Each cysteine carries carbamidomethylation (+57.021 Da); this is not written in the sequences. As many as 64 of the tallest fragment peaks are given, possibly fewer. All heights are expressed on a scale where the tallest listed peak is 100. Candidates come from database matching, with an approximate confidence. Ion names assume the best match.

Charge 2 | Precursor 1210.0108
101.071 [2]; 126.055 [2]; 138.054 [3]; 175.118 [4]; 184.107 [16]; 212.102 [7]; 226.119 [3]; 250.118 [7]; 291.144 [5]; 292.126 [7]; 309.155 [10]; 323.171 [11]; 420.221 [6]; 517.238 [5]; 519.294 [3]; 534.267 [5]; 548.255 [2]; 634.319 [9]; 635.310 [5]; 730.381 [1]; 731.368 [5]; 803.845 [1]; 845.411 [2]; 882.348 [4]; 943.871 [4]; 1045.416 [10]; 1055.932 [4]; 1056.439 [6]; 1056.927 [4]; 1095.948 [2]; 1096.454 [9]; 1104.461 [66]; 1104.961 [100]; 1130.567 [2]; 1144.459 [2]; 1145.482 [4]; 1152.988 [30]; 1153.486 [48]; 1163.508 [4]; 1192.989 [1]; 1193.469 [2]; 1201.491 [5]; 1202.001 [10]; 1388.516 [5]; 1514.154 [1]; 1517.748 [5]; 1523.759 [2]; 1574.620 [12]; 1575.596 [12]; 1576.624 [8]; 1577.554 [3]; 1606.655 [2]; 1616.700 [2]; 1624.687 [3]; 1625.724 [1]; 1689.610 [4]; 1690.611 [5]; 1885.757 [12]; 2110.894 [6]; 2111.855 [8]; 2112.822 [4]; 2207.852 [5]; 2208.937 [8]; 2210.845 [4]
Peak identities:
  175.118 y1 +R
  548.255 y5
  882.348 y8 +CSS
  1045.416 y9 +Y
  1388.516 y12 +NND
  1574.620 y13 +W
  1689.610 y14 +D
  1885.757 y16 +PV
  2110.894 y18 +PQ
  1055.932 y18^2
  1104.461 y19^2 +P
  1152.988 y20^2 +P
  212.102 b2 +NP
  309.155 b3 +P
  534.267 b5 +PQ
  730.381 b7 +PV
  845.411 b8 +D
  1095.948 y19-NH3^2
  1144.459 y20-NH3^2
  291.144 b3-H2O
  292.126 b3-NH3
  517.238 b5-NH3
  184.107 a2
  1201.491 parent-NH3^2
  226.119 int. PQ
  323.171 int. PPQ
  420.221 int. PPPQ
  519.294 int. PPQPV
  634.319 int. PPQPVD
  101.071 Imm-Q
  1056.439 y18^2 isotope
  1104.961 y19^2 isotope
  1153.486 y20^2 isotope
  1202.001 parent-NH3^2 isotope
  1690.611 y14 isotope
Likeliest peptide: NPPPQPVDWNNDYCSSGGMQR
Probability: 0.99
Calculated mass: 2418.0117 Da | Precursor mass error: -1.9 ppm | Share of listed intensity explained: 78% | Backbone bonds with an ion: 11 of 20 | Organism: Homo sapiens | Observed mass: 2418.007 Da

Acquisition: Organism: Homo sapiens. The sample: extract: whole proteome; method: triplex SILAC (light/medium/heavy), basic reversed-phase fractionation, Q Exactive; silac mix: light lenalidomide 1 uM, medium lenalidomide 10 uM, heavy DMSO; fraction: 21. For digestion, trypsin was used. Precursor fragmentation: HCD.